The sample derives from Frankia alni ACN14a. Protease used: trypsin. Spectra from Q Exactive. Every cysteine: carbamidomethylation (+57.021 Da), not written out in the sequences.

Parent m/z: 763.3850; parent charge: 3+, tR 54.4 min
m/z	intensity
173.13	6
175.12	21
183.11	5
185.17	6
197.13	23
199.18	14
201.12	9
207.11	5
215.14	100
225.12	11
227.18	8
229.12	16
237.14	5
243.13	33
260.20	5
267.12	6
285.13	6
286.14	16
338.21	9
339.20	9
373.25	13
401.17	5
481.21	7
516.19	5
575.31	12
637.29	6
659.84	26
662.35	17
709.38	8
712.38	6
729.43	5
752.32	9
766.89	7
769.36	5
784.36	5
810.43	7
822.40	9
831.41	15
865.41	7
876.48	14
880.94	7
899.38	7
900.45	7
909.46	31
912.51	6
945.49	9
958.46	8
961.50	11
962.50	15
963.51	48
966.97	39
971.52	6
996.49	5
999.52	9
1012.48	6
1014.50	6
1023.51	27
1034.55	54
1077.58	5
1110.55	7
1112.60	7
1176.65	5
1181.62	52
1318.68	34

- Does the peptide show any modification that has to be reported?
  None.

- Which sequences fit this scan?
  {"EILDGVEDVHFASLTSSDVVR": "99%"}

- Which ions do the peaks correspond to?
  {"173.13": "internal SL-CO", "175.12": "y1", "183.11": "internal SL-H2O", "199.18": "internal IL-CO", "201.12": "internal SL", "215.14": "a2", "225.12": "b2-H2O", "227.18": "internal IL", "229.12": "internal LD", "237.14": "internal VH", "243.13": "b2", "286.14": "internal LDG", "338.21": "b3-H2O", "373.25": "y3", "401.17": "internal DGVE", "481.21": "internal EDVH", "575.31": "y5", "659.84": "y12++", "662.35": "y6", "709.38": "y13++", "766.89": "y14++", "822.40": "y15-H2O++", "831.41": "y15++", "876.48": "y8", "880.94": "y16++", "900.45": "y17-H2O++", "909.46": "y17++", "945.49": "y9-H2O", "963.51": "y9", "966.97": "y18++", "1014.50": "y19-H2O++", "1023.51": "y19++", "1034.55": "y10", "1181.62": "y11", "1318.68": "y12"}

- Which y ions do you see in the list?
  y1, y3, y5, y6, y8, y9, y10, y11, y12, y13, y14, y15, y16, y17, y18 and y19.